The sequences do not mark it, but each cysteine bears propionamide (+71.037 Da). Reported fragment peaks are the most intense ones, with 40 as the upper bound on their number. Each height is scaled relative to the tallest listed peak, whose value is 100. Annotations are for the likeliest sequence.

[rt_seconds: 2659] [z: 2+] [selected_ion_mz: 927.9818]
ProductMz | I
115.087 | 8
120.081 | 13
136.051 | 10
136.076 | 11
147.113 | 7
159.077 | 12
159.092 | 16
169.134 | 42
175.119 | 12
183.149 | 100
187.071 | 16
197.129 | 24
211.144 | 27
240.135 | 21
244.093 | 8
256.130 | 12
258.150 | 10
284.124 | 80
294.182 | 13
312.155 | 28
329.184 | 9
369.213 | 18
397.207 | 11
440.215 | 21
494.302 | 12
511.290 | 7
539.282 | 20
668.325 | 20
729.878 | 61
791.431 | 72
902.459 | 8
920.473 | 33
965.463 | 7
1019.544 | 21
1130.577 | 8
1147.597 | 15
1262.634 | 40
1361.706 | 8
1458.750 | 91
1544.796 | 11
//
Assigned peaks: immonium F at 120.081, y1 at 147.113, a2 at 159.077, int(PV-CO) at 169.134, int(PI-CO) at 183.149, b2 at 187.071, int(PV) at 197.129, int(PI) at 211.144, int(DQ) at 244.093, a3 at 256.130, b3 at 284.124, y2 at 294.182, int(PVD) at 312.155, a4 at 369.213, b4 at 397.207, int(PVDQ) at 440.215, y4 at 494.302, int(PVDQV) at 539.282, int(PVDQVE) at 668.325, y13^2+ at 729.878, y7 at 791.431, y8-H2O at 902.459, y8 at 920.473, y9 at 1019.544, y10-NH3 at 1130.577, y10 at 1147.597, y11 at 1262.634, y12 at 1361.706, y13 at 1458.750
Putative peptide: GEPIPVDQVEPAESLFK - 99%
Chemical formula: C84H131N19O28; Calculated monoisotopic mass: 1853.9411 Da; Error: +4.3 ppm; Bonds covered: 12 of 16

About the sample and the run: The protease used was trypsin. The mass spectrometer was Q Exactive.